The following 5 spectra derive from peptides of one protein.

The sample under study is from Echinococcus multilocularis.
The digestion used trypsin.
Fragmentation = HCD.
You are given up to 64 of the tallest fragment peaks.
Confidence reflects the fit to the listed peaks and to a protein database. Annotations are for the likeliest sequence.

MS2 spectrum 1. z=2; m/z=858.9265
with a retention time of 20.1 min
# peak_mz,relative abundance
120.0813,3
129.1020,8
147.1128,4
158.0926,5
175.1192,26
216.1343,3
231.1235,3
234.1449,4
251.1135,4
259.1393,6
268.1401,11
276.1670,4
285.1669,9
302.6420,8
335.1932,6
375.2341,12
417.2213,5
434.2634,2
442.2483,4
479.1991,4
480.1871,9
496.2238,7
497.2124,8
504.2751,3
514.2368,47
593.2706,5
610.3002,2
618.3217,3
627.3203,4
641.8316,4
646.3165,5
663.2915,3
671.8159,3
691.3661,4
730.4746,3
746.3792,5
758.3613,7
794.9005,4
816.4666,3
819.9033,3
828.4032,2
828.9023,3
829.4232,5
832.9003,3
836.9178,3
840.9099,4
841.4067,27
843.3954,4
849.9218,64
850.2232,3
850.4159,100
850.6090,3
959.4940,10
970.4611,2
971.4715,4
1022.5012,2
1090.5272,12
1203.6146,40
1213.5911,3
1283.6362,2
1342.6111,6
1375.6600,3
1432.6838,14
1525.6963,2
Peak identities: y(1) at 175.1192, y(2) at 276.1670, y(3) at 375.2341, y(4) at 504.2751, y(5) at 618.3217, y(6) at 746.3792, y(8) at 959.4940, y(9) at 1090.5272, y(10) at 1203.6146, y(12) at 1375.6600, y(13) at 1432.6838, y(14)++ at 794.9005, b(2) at 285.1669, b(5) at 514.2368, b(6) at 627.3203, b(7) at 758.3613, b(9) at 971.4715, b(12) at 1342.6111, b(12)++ at 671.8159, y(1)-NH3 at 158.0926, y(2)-NH3 at 259.1393, y(7)-NH3 at 843.3954, b(2)-NH3 at 268.1401, b(5)-H2O at 496.2238, b(5)-NH3 at 497.2124, b(6)-NH3 at 610.3002, b(12)-NH3++ at 663.2915, b(14)-NH3 at 1525.6963, precursor-H2O++ at 849.9218, precursor-NH3++ at 850.4159
Peptide: QRGGDIMVNQNEVTR
Reliability: very high
Other candidates: n/a

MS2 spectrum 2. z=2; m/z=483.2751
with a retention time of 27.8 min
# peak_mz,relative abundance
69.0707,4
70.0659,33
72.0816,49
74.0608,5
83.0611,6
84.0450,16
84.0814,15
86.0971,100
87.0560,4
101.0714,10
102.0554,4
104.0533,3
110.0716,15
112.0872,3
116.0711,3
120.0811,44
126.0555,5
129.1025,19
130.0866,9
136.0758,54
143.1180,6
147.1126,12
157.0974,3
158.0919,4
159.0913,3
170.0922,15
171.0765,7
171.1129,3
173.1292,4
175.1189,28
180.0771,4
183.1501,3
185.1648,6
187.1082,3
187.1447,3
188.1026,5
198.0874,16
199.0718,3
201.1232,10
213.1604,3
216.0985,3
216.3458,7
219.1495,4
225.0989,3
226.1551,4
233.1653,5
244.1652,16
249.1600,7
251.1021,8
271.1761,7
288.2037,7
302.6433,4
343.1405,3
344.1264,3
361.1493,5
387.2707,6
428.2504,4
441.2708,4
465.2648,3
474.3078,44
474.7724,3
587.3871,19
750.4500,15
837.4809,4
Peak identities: y(1) at 175.1189, y(2) at 288.2037, y(3) at 387.2707, y(4) at 474.3078, y(5) at 587.3871, y(6) at 750.4500, y(7) at 837.4809, b(2) at 216.0985, y(1)-NH3 at 158.0919, y(2)-NH3 at 271.1761, b(2)-H2O at 198.0874, b(2)-NH3 at 199.0718, b(3)-H2O at 361.1493, a(1) at 101.0714, a(2) at 188.1026, internal IS-CO at 173.1292, internal VL-CO at 185.1648, internal SV at 187.1082, internal IS at 201.1232, internal VL at 213.1604, internal SY at 251.1021, V immonium at 72.0816, Q-NH3 immonium at 84.0450, L/I immonium at 86.0971, R-NH3 immonium at 112.0872, Y immonium at 136.0758
Peptide: QSYISVLR
Reliability: very high
Other candidates: n/a

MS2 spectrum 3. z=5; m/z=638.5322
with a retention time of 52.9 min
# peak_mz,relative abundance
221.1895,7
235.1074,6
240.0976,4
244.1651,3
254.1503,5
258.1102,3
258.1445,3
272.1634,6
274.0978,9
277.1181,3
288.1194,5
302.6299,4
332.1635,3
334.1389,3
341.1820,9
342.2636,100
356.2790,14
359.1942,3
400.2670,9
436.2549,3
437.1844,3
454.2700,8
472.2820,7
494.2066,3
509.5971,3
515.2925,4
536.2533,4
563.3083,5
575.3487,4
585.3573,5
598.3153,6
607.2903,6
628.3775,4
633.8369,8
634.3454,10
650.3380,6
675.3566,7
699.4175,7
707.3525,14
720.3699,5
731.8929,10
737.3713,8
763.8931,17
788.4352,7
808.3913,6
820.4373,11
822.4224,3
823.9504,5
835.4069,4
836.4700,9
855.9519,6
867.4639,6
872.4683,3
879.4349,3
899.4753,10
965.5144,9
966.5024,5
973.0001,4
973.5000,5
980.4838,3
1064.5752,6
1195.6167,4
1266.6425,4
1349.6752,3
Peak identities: y(2) at 244.1651, y(3) at 400.2670, y(4) at 515.2925, y(5) at 628.3775, y(6) at 699.4175, y(7) at 836.4700, y(8) at 965.5144, y(9) at 1064.5752, y(10) at 1195.6167, y(10)++ at 598.3153, y(11) at 1266.6425, y(11)++ at 633.8369, y(12)++ at 707.3525, y(13)++ at 763.8931, y(13)+++ at 509.5971, y(14)++ at 820.4373, y(15)++ at 855.9519, y(16)++ at 899.4753, y(17)++ at 973.0001, b(5) at 472.2820, b(6) at 585.3573, b(9) at 872.4683, y(12)-CH4SO++ at 675.3566, y(13)-CH4SO++ at 731.8929, y(14)-CH4SO++ at 788.4352, y(15)-CH4SO++ at 823.9504, b(5)-H2O at 454.2700, internal AVS at 258.1445, internal SEA at 288.1194, internal LM[Oxidation]A at 332.1635, internal GEF at 334.1389, internal SAIS at 359.1942, y(17)++ M+1 at 973.5000
Peptide: SLISAISEAVSGEFSALLM[Oxidation]AMVEHAIDRPK
Reliability: very high
Other candidates: n/a

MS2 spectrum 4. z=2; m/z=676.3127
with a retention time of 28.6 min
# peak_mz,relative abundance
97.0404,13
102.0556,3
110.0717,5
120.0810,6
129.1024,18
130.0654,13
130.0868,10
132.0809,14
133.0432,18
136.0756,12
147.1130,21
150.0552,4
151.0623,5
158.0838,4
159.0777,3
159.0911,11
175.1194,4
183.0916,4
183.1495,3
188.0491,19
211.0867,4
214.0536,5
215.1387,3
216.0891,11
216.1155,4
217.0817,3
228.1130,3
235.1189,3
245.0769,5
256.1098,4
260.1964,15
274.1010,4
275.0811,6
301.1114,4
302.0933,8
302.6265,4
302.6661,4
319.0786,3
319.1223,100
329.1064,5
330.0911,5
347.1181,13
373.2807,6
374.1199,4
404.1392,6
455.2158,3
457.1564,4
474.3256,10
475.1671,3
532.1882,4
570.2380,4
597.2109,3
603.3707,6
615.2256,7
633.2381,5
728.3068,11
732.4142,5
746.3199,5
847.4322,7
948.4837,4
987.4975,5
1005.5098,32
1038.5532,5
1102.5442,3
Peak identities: y(1) at 147.1130, y(2) at 260.1964, y(3) at 373.2807, y(4) at 474.3256, y(5) at 603.3707, y(6) at 732.4142, y(7) at 847.4322, y(8) at 948.4837, y(9) at 1005.5098, b(2) at 347.1181, b(3) at 404.1392, y(1)-H2O at 129.1024, y(1)-NH3 at 130.0868, y(9)-H2O at 987.4975, b(2)-H2O at 329.1064, a(1) at 133.0432, a(2) at 319.1223, internal GT at 159.0777, internal TI at 215.1387, internal TD at 217.0817, internal DE at 245.0769, internal GTD at 274.1010, internal DEE at 374.1199, internal TDEE at 475.1671, E immonium at 102.0556, W immonium at 159.0911
Peptide: C[Carbamidomethyl]WGTDEETIIK
Reliability: very high
Other candidates: n/a

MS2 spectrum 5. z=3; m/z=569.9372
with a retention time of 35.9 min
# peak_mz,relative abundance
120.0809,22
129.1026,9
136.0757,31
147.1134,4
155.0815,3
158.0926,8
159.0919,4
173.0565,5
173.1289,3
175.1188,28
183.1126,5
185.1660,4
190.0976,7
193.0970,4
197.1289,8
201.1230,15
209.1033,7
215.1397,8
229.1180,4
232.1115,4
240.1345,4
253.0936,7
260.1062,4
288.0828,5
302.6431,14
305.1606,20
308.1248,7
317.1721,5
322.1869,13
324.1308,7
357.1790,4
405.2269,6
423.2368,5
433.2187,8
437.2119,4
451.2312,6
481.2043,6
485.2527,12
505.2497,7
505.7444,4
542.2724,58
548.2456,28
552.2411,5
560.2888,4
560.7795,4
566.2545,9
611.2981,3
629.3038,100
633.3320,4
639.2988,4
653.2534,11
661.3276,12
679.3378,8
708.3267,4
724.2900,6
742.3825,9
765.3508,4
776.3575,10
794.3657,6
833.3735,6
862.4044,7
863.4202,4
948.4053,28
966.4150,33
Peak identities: y(1) at 175.1188, y(2) at 322.1869, y(3) at 485.2527, y(4) at 542.2724, y(5) at 629.3038, y(6) at 742.3825, b(4) at 451.2312, b(5) at 566.2545, b(6) at 679.3378, b(7) at 794.3657, b(9) at 966.4150, y(1)-NH3 at 158.0926, y(2)-NH3 at 305.1606, y(5)-H2O at 611.2981, b(4)-H2O at 433.2187, b(5)-H2O at 548.2456, b(6)-H2O at 661.3276, b(7)-H2O at 776.3575, b(8)-H2O at 833.3735, b(9)-H2O at 948.4053, a(2) at 215.1397, a(4) at 423.2368, internal DG at 173.0565, internal LS-CO at 173.1289, internal LS-H2O at 183.1126, internal LS at 201.1230, internal AH at 209.1033, internal DL at 229.1180, internal HD at 253.0936, internal DGD at 288.0828, internal SGY at 308.1248, internal AHD at 324.1308, internal LAHD at 437.2119, internal HDLD at 481.2043, F immonium at 120.0809, Y immonium at 136.0757
Peptide: ELAHDLDGDLSGYFR
Reliability: very high
Other candidates: n/a

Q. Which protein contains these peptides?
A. Annexin (EmuJ_000193700, A0A087W0H7).

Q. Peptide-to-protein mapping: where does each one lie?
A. CWGTDEETIIK (44-54), ELAHDLDGDLSGYFR (78-92), QSYISVLR (141-148), QRGGDIMVNQNEVTR (196-210), SLISAISEAVSGEFSALLMAMVEHAIDRPK (256-285).

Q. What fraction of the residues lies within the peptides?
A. The peptides include 79 of the 354 residues of the protein (22%).